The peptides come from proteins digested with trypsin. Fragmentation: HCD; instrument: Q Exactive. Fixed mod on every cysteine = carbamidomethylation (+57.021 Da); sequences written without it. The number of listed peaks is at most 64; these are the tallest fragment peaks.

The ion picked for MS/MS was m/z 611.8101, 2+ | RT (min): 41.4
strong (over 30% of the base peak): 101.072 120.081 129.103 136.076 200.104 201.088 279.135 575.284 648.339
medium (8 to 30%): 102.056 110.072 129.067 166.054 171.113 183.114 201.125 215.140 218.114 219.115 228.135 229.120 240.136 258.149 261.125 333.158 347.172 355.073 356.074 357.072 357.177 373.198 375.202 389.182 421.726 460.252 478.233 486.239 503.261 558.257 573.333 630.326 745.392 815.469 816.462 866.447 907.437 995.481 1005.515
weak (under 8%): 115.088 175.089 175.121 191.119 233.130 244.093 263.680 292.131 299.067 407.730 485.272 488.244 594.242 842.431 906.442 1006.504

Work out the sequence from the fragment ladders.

The precursor, m/z 611.8101 with charge state 2+, has neutral mass 1221.606 Da.

Beginning at water plus a proton (19.018), read the y ions from the C-terminus:
y2 218.114: +199.096 = a gap, perhaps A + Q
y4 478.233: +260.119 = a gap, perhaps L/I + M(+15.99), or P + Y
y5 575.284: +97.051 = P
y7 866.447: +291.163 = a gap, perhaps K + Y
y8 995.481: +129.034 = E
From the last y ion up to MH+: 227.13 = a gap, perhaps A + R, or L/I + N, or Q + V

The b-ion series, read from the N-terminus, with a start of 1.007 (one proton):
b? 129.067: +128.060 = a gap, perhaps Q, or A + G
b? 228.135: +99.068 = V
b? 357.177: +129.042 = E
b? 485.272: +128.095 = K
b? 648.339: +163.067 = Y
b? 745.392: +97.053 = P
b? 842.431: +97.039 = P
End of the b ladder to MH+ - H2O: 362.17 = an unresolved gap

Between the cleavages of b 842.431 and y 218.114, by the precursor mass: 163.08 = Y

Result: <128.060>VEKYPPY<199.096>, incomplete where a mass is shown.

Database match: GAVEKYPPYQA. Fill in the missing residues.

- GA: calculated 128.059, observed 128.060
- QA: calculated 199.096, observed 199.096
The whole peptide comes to 1221.603 Da, against 1221.606 measured.

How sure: confident, 99%
What each peak is: 218.114: y2, 478.233: y4, 575.284: y5, 866.447: y7, 995.481: y8, 129.067: b2, 228.135: b3, 357.177: b4, 485.272: b5, 648.339: b6, 745.392: b7, 373.198: b7²⁺, 842.431: b8, 421.726: b8²⁺, 1005.515: b9, 503.261: b9²⁺, 200.104: y2-H2O, 201.088: y2-NH3, 558.257: y5-NH3, 630.326: b6-H2O, 101.072: a2, 171.113: AV internal, 201.125: VE-CO internal, 229.120: VE internal, 233.130: YP-CO internal, 261.125: YP internal, 292.131: YQ internal, 389.182: PYQ internal, 486.239: PPYQ internal, 102.056: imm. E, 136.076: imm. Y